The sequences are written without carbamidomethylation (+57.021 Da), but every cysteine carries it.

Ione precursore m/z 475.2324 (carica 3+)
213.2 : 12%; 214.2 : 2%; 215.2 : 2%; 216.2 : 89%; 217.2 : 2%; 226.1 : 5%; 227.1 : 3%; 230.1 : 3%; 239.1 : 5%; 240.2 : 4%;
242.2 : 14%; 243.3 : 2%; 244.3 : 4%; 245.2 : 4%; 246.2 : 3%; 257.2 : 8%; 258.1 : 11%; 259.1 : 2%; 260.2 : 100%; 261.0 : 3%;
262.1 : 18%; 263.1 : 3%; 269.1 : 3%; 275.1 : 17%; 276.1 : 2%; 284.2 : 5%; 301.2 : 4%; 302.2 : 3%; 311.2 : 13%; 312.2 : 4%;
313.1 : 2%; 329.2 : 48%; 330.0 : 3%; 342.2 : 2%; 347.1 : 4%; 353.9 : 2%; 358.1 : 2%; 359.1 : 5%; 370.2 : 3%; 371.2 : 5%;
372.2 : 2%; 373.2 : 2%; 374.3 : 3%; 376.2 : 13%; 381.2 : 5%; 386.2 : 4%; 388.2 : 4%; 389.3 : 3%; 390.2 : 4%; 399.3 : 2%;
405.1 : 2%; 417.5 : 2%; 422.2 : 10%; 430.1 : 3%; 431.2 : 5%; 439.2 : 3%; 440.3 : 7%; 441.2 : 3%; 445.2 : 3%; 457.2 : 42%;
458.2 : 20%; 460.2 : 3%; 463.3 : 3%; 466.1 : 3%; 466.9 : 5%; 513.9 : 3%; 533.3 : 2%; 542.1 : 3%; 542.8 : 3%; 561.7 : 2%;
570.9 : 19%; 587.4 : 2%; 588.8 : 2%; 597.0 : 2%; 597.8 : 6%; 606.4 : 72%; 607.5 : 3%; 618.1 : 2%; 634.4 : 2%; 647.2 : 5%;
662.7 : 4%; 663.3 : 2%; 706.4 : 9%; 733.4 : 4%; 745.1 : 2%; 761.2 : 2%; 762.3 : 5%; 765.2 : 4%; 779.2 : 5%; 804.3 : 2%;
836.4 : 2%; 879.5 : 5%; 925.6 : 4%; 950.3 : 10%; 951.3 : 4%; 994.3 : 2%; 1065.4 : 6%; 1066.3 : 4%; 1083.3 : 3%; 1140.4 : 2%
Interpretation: VIAGGTYDRNDDK (99%)
Monoisotopic mass: 1422.6739 Da | Precursor mass error: +1.0 ppm | Protein: Succinate-semialdehyde dehydrogenase [NADP(+)] (gabD, P94428) | Residues: 331-343 | Species: Bacillus subtilis | Residues the ladder does not order: V1-I2, G4-Y7, R9-D11, D12-K13
Fragment assignments: 606.4 (y11++), 570.9 (y10++), 262.1 (y2), 213.2 (b2), 762.3 (y6), 647.2 (y5), 284.2 (b3), 1140.4 (y10)

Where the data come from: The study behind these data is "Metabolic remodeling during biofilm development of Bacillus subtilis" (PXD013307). Species: Bacillus subtilis subsp. subtilis NCIB 3610 = ATCC 6051 = DSM 10. Sample conditions: strain: NCIB 3610; material: pellicle biofilm cells; time: 28 h. Protein cleavage by trypsin. The fragments were produced by HCD. Fragment tolerance: 0.5 m/z.